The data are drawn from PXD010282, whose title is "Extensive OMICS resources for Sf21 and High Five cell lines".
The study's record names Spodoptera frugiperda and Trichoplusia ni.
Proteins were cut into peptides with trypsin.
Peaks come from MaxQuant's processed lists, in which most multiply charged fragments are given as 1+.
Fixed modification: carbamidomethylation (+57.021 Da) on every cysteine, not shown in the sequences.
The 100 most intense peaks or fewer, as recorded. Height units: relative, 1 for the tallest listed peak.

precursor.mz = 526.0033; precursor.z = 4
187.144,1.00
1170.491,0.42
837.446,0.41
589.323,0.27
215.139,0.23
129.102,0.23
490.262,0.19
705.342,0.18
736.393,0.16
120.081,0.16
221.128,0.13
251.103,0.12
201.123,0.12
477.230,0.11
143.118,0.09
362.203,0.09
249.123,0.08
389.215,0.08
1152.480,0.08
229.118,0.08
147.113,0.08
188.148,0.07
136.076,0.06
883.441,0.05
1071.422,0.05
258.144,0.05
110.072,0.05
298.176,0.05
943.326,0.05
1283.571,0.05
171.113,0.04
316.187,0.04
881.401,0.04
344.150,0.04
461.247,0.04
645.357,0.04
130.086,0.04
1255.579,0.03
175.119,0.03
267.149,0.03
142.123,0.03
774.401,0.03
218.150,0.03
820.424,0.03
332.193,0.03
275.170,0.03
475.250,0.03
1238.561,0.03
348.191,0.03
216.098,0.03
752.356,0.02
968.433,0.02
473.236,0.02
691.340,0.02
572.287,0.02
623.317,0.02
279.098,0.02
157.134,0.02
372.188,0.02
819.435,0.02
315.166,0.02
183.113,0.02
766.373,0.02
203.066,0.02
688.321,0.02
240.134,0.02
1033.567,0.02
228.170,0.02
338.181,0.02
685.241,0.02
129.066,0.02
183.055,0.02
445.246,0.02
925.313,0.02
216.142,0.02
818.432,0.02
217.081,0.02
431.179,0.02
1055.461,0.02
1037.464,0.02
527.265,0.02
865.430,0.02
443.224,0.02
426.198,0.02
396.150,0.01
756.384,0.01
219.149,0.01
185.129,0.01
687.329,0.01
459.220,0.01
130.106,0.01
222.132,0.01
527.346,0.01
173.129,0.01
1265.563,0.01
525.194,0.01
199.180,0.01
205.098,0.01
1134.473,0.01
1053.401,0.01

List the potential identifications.
1. VKEEHEESSDILDLDSQK: almost certain, 99%

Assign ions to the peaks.
mz,ion
147.113,y1
275.170,y2
362.203,y3
477.230,y4
705.342,y6
818.432,y7
228.170,b2
623.317,b5
752.356,b6
881.401,b7
968.433,b8
1055.461,b9
1170.491,b10
1283.571,b11
129.102,y1-18
130.086,y1-17
258.144,y2-17
459.220,y4-18
687.329,y6-18
688.321,y6-17
1037.464,b9-18
1152.480,b10-18
1265.563,b11-18
1255.579,a11
344.150,int(DLD)
396.150,int(EEH)
431.179,int(DLDS)
525.194,int(EEHE)
110.072,Imm-H
130.106,y1-18+i

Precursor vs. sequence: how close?
Using the theoretical m/z of 526.0037, one obtains an error of -0.8 ppm.

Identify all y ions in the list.
y1, y2, y3, y4, y6 and y7.

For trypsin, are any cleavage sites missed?
Uncut after K2; total 1.

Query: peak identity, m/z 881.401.
The m/z 881.401 peak is b7, meaning the first 7 residues (VKEEHEE), charge 1+.